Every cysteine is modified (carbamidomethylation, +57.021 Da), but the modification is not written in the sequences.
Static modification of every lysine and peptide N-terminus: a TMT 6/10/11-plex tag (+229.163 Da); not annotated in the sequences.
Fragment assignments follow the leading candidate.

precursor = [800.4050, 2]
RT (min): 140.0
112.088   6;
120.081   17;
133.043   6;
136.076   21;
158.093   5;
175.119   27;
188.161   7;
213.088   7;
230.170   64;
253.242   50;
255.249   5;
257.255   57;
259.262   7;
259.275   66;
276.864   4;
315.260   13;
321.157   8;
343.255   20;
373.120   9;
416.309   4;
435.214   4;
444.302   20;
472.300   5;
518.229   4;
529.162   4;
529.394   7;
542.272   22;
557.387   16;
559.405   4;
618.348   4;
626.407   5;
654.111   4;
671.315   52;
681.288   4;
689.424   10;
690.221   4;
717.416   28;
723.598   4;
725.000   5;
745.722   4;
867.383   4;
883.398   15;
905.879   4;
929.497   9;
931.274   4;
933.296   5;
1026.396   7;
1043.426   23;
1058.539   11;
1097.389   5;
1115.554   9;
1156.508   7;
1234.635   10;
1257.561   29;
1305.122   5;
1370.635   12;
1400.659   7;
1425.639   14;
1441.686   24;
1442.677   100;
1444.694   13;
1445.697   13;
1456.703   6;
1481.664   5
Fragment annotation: {"y1 +R": 175.119, "y4 +GFY": 542.272, "y5 +E": 671.315, "y7 +PD": 883.398, "y8 +C": 1043.426, "y9 +I": 1156.508, "y10 +T": 1257.561, "b1 +L": 343.255, "b2 +T": 444.302, "b3 +I": 557.387, "b4 +C": 717.416, "b6 +PD": 929.497, "b7 +E": 1058.539, "b8 +G": 1115.554, "y1-NH3": 158.093, "y2-NH3": 321.157, "y8-NH3": 1026.396, "a1": 315.260, "a2": 416.309, "a3": 529.394, "a4": 689.424, "internal CPD": 373.120, "immonium R-NH3": 112.088, "immonium F": 120.081, "immonium C(cam)": 133.043, "immonium Y": 136.076, "cleaved tag": 230.170}
First choice: LTICPDEGFYR, 99%
Elemental formula: C69[13C]4H111N16[15N]O21S; Calculated monoisotopic mass: 1598.7966 Da; Species: Mytilus galloprovincialis

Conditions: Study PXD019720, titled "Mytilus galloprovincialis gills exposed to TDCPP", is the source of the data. Species of origin: Mytilus galloprovincialis. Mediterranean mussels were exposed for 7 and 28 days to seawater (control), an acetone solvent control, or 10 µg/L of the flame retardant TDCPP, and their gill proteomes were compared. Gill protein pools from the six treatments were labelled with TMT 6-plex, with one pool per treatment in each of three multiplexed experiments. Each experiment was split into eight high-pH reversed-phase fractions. The sample: run type: fraction series; material: gills; mixed conditions: control, solvent control (acetone) and TDCPP 10 µg/L at 7 and 28 days; extract: high pH reversed-phase peptide fraction; fraction: fraction 4. Enzymatic digestion was performed using trypsin. Spectrometer: LTQ Orbitrap Elite.